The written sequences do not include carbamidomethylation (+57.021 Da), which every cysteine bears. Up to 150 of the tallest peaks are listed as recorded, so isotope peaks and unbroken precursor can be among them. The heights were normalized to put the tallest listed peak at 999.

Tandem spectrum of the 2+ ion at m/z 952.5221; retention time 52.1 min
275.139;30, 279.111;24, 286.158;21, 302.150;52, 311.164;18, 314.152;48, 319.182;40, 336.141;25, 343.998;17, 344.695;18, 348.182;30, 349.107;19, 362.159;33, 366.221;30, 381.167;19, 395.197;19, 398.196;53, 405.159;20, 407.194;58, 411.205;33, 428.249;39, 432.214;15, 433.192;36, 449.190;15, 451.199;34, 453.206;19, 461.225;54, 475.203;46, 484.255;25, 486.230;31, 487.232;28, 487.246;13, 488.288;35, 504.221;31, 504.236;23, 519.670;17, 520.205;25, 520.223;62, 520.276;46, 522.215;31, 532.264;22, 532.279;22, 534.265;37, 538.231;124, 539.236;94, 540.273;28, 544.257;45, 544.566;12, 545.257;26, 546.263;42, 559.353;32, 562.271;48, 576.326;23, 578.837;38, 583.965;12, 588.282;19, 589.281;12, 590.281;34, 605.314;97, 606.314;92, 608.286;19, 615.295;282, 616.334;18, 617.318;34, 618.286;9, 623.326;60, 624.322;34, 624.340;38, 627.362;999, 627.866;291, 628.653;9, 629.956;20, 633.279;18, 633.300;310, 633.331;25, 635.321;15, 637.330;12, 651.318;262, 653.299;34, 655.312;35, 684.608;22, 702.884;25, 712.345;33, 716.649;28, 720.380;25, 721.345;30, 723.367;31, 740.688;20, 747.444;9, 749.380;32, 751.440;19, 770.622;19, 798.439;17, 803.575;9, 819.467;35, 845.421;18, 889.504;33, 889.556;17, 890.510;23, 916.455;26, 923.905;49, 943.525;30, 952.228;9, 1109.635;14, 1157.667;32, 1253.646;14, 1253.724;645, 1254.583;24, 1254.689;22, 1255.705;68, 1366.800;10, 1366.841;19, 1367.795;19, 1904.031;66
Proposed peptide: MFTASLPPAVAASTVTALR
Certainty: 0.99
Also possible: none
Modified residues: none | Formula: C85H142N22O25S | Precursor error: +3.1 ppm | Matched intensity: 51% | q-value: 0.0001 | Species: Caulobacter vibrioides | Precursor neutral mass: 1903.030 Da
Explained peaks: 279.111: b(2) | 407.194: FTAS internal | 433.192: b(4)-H2O | 451.199: b(4) | 520.223: b(5)-H2O | 538.231: b(5) | 559.353: y(5) | 578.837: y(12)^2 | 627.362: y(13)^2 | 627.866: y(13)^2+i | 633.300: b(6)-H2O | 651.318: b(6) | 845.421: b(8) | 889.504: y(9) | 890.510: y(9)+i | 916.455: b(9) | 1253.724: y(13) | 1366.800: y(14) | 1904.031: prec

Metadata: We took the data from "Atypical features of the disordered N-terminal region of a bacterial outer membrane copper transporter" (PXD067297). The sample was obtained from Caulobacter vibrioides NA1000. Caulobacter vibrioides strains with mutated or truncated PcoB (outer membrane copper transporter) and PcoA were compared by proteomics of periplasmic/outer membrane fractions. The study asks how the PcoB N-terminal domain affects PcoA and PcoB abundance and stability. Sample conditions: strain: NA1000; medium: PYE. The digesting enzyme was trypsin. Recorded on timsTOF Pro.